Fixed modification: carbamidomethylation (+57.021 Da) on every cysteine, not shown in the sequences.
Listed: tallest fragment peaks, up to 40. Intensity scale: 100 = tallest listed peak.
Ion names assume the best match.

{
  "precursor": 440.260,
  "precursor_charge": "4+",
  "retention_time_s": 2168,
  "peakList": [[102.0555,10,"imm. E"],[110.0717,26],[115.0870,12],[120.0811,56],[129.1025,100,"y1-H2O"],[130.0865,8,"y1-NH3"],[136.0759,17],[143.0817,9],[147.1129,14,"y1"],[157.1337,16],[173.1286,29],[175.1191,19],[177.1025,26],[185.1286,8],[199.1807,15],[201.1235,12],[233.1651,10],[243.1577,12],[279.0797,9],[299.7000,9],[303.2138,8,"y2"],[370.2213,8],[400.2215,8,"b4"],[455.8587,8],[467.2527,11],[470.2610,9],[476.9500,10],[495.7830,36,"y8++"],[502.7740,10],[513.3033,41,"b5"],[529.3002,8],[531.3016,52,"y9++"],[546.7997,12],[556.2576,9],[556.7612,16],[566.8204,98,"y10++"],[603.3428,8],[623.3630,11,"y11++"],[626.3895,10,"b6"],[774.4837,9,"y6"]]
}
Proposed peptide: AKEALIAASETLKERK (secure)
PTMs: none
Monoisotopic mass: 1757.0047 Da
Source protein: Structural maintenance of chromosomes protein 4 (SMC4, Q9NTJ3)
Protein positions: 523-538

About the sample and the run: Taxonomy: Homo sapiens. Sample conditions: strain: K562; material: cytoplasmic fraction; extract: total protein; method: nanoLC-MS/MS Q Exactive Plus, data-dependent; fraction: unfractionated. Enzyme used for proteolysis: trypsin. How were the ions fragmented? By HCD.